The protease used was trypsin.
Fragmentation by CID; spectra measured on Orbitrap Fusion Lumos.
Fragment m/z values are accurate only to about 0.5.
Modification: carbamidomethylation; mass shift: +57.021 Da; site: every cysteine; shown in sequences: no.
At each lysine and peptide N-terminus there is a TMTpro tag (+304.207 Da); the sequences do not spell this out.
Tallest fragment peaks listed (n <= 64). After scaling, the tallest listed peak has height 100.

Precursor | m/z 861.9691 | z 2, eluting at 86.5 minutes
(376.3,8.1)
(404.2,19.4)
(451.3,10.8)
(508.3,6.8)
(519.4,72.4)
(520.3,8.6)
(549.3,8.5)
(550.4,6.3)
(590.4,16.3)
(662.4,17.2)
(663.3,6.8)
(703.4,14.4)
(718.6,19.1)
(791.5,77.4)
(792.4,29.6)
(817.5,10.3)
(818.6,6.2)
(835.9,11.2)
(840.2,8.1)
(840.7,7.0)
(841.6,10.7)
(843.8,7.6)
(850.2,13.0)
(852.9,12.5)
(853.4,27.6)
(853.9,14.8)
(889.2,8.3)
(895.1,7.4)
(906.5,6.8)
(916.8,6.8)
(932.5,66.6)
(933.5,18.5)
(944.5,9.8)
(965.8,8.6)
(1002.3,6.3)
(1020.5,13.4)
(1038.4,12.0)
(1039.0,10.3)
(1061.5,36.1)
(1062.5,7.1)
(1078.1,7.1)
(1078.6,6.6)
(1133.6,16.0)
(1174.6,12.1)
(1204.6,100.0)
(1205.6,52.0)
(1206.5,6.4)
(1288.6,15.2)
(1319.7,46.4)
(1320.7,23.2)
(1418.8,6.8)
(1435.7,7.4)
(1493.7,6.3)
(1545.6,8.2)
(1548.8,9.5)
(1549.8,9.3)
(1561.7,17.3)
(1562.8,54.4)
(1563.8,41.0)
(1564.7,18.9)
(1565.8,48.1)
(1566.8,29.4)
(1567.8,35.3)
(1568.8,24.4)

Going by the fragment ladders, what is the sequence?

The precursor, m/z 861.9691 with charge state 2+, has neutral mass 1721.924 Da.

Here is the y series, read from the C-terminus and starting from water plus a proton (19.018):
y? 549.3: +530.3 = an unread stretch
y? 662.4: +113.1 = L/I
y? 791.5: +129.1 = E
y? 906.5: +115.0 = D
y? 1020.5: +114.0 = N
y? 1133.6: +113.1 = L/I
y? 1204.6: +71.0 = A
y? 1319.7: +115.1 = D
Spacing between the final y ion and MH+: 403.2 = V with the terminal +304.21

Stepping through the b ions from the N-terminus, beginning from a proton (1.007):
b1 404.2: +403.2 = V with the terminal +304.21
b2 519.4: +115.2 = D
b3 590.4: +71.0 = A
b4 703.4: +113.0 = L/I
b5 817.5: +114.1 = N
b6 932.5: +115.0 = D
b7 1061.5: +129.0 = E
b8 1174.6: +113.1 = L/I
b9 1288.6: +114.0 = N
b10 1435.7: +147.1 = F
b11 1548.8: +113.1 = L/I
Between the last b ion and the whole peptide (MH+ - H2O): 156.1 = R

With a calculated mass of 1721.927 Da, VDALNDEINFLR is the matched peptide. Caveat: nothing in these steps tells L from I.

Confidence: near certain
Fragment annotation: a1 376.3, b1 404.2, b2 519.4, b2 M+1 520.3, y4 549.3, b3 590.4, y5 662.4, y5 M+1 663.3, b4 703.4, y6 791.5, y6 M+1 792.4, b5 817.5, b5 M+1 818.6, prec-H2O(2+) 852.9, y7 906.5, b6 932.5, b6 M+1 933.5, y8 1020.5, b7 1061.5, b7 M+1 1062.5, y9 1133.6, b8 1174.6, y10 1204.6, y10 M+1 1205.6, b9 1288.6, y11 1319.7, y11 M+1 1320.7, b10-NH3 1418.8, b10 1435.7, b11 1548.8, b11 M+1 1549.8